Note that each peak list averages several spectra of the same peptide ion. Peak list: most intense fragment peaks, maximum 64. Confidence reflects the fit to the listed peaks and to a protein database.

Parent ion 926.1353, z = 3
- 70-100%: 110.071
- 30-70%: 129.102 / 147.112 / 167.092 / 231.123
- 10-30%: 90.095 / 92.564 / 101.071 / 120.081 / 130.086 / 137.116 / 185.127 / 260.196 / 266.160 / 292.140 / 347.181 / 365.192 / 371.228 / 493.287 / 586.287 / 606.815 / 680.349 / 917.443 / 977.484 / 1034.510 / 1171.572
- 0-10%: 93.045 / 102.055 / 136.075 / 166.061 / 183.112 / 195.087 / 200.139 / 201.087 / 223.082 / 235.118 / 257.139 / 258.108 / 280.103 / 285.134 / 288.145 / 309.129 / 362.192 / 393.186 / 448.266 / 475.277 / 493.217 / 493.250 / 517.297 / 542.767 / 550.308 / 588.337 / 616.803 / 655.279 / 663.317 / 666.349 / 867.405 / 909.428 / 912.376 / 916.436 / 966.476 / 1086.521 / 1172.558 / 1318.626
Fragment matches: 147.112 -> y_1+; 260.196 -> y_2+; 517.297 -> y_4+; 588.337 -> y_5+; 977.484 -> y_10+; 1034.510 -> y_11+; 1171.572 -> y_12+; 586.287 -> y_12++; 1318.626 -> y_13+; 266.160 -> b_2+; 493.287 -> b_4+; 493.250 -> b_8++; 606.815 -> b_10++; 680.349 -> b_11++; 129.102 -> y_1-H2O+; 130.086 -> y_1-NH3+; 371.228 -> y_3-H2O+; 362.192 -> b_3-H2O+; 475.277 -> b_4-H2O+; 1086.521 -> b_20-NH3++; 167.092 -> int HG-CO; 195.087 -> int HG; 235.118 -> int PH; 257.139 -> int FH-CO; 258.108 -> int QE; 285.134 -> int FH; 365.192 -> int HNL; 493.217 -> int PHNS(cam); 101.071 -> Imm-Q; 102.055 -> Imm-E; 110.071 -> Imm-H; 120.081 -> Imm-F; 1172.558 -> y_12+ M+1
ID: KHNLPHNS(cam)LNFVFHGGSGSTAQEIK (confidence 99%)
Mods: carbamidomethylation on S8
Chemical formula: C122H186N38O37
Theoretical neutral mass: 2775.3841 Da
Cleavages seen: 13 of 24
Protein: Fructose-bisphosphate aldolase class 2 (fbaA, P0AB71)
Residues: 252-276
Species: Escherichia coli
Order not fixed by the main ion series: K1-H2, N3-L4, P5-S8, L9-N10, G16-T20, Q22-E23

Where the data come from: Taxon: Escherichia coli. Acquired with HCD fragmentation.